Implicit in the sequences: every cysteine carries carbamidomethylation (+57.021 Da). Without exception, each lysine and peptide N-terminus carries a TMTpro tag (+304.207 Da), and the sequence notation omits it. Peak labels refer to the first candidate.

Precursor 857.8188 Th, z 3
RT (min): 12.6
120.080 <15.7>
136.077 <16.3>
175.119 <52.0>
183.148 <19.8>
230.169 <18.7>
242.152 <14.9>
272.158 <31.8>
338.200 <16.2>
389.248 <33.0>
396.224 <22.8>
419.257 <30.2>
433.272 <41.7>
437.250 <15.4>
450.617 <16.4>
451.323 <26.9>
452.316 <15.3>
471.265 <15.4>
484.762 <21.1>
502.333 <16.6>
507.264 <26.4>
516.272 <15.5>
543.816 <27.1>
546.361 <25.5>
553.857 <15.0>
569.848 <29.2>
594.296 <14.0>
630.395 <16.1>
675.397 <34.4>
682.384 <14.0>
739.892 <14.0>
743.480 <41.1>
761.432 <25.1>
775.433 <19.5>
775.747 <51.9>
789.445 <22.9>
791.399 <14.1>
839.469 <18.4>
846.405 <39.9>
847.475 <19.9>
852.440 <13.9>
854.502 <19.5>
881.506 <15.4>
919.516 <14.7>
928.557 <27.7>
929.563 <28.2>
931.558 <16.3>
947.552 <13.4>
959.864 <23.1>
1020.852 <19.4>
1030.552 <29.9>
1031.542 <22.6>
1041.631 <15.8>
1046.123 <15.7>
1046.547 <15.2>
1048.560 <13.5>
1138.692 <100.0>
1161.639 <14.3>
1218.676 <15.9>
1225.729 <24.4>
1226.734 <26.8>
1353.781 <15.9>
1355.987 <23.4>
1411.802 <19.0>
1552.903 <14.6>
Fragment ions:
y1: 175.119
QI internal: 242.152
TLG internal: 272.158
y3: 389.248
PLGQ internal: 396.224
b1: 433.272
y4: 502.333
b2: 546.361
y10^2: 569.848
y5: 630.395
b3: 675.397
y6: 743.480
b4: 789.445
y7-NH3: 854.502
y8: 928.557
y8 isotope: 929.563
b7-H2O: 1030.552
b7-NH3: 1031.542
y9: 1041.631
b7: 1048.560
y10: 1138.692
b8: 1161.639
b9: 1218.676
y11: 1225.729
y11 isotope: 1226.734
y12: 1353.781
Peptide call: QLENGTTLGQSPLGQIQLTIR [confident, 99%]
Modified residues: only the fixed ones
Monoisotopic mass: 2570.4353 Da
Error: -0.3 ppm
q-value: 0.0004
Residues whose order the peaks leave open: G5-T7, G14-Q15, T19-I20

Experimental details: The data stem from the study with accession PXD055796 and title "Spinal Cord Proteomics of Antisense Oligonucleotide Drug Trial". Organism(s): Homo sapiens. Sample details: run type: fraction series; material: spinal cord tissue; extract: high-pH reversed-phase peptide fraction; fraction: 05. The proteins were cleaved with trypsin. The mass spectrometer used was Orbitrap Astral, with HCD as the fragmentation method.